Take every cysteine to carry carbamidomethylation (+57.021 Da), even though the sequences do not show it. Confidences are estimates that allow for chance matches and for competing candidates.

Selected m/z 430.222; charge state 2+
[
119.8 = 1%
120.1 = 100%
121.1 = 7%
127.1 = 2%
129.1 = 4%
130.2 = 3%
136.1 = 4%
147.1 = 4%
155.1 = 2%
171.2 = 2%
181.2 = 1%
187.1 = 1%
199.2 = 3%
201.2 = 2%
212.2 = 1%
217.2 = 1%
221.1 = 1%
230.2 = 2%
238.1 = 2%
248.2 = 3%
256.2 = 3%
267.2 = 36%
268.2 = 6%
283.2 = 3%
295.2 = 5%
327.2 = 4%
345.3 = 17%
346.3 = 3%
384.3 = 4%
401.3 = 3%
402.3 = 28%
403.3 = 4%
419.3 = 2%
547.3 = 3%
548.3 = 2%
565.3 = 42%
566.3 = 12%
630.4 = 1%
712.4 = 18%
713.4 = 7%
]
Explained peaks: {"147.1": "y1 +K", "248.2": "y2 +T", "345.3": "y3 +P", "402.3": "y4 +G", "565.3": "y5 +Y", "283.2": "y5²⁺", "712.4": "y6 +F", "295.2": "b2 +FF", "713.4": "b6", "129.1": "y1-H2O", "327.2": "y3-H2O", "384.3": "y4-H2O", "547.3": "y5-H2O", "267.2": "a2", "136.1": "imm(Y)", "403.3": "y4 isotope", "566.3": "y5 isotope"}
Candidate sequences: {"FFYGPTK": "confident, 99%"}
Modifications: none
Formula: C44H58N8O10
Monoisotopic mass: 858.4276 Da
Intensity explained: 57%
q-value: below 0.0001
Taxon: Nitrosopumilus maritimus
Neutral mass: 858.429 Da
Stretches of unproven order: none

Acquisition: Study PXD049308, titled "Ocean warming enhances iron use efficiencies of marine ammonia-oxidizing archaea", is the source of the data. The sample was obtained from Nitrosopumilus maritimus SCM1. Conditions of this sample: strain: SCM1; material: whole cells; medium: trace metal clean medium with 1 mM ammonia. The digest was prepared with trypsin. Measured on Orbitrap Fusion. The fragment scans are low resolution (about ±0.5 m/z).